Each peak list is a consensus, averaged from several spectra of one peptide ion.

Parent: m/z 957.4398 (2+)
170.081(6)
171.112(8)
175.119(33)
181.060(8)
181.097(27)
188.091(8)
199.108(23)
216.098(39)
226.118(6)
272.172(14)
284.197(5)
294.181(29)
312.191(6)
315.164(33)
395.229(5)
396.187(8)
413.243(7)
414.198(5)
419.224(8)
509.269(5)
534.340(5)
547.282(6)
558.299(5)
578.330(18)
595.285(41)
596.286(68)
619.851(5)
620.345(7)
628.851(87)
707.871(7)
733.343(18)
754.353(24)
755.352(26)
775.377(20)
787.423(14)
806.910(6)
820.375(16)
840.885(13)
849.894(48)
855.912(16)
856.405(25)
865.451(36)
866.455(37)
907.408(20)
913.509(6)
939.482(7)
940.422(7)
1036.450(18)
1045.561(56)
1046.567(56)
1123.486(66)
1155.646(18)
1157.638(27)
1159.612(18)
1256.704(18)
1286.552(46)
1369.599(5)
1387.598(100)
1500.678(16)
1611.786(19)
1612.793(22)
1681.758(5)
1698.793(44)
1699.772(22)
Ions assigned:
- 419.224: y4
- 547.282: y5
- 733.343: y7
- 820.375: y8
- 907.408: y9
- 1036.450: y10
- 1123.486: y11
- 1286.552: y12
- 1387.598: y13
- 1500.678: y14
- 1698.793: y16
- 849.894: y16^2+
- 216.098: b2
- 414.198: b4
- 315.164: y3-17
- 1369.599: y13-18
- 1681.758: y16-17
- 840.885: y16-18^2+
- 396.187: b4-18
- 509.269: b5-18
- 294.181: int(PTI-18)
- 312.191: int(PTI)
- 413.243: int(PTIT)
- 1699.772: y16 isotope
Best candidate: SQPTITYSESSGEQSANK
Estimated confidence: secure
Backbone bonds with an ion: 11 of 17
Taxon: Escherichia coli
Order taken from the database: S1-Q2, P3-T4, G12-E13, S15-K18

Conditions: This one is from Escherichia coli. Which fragmentation method? HCD.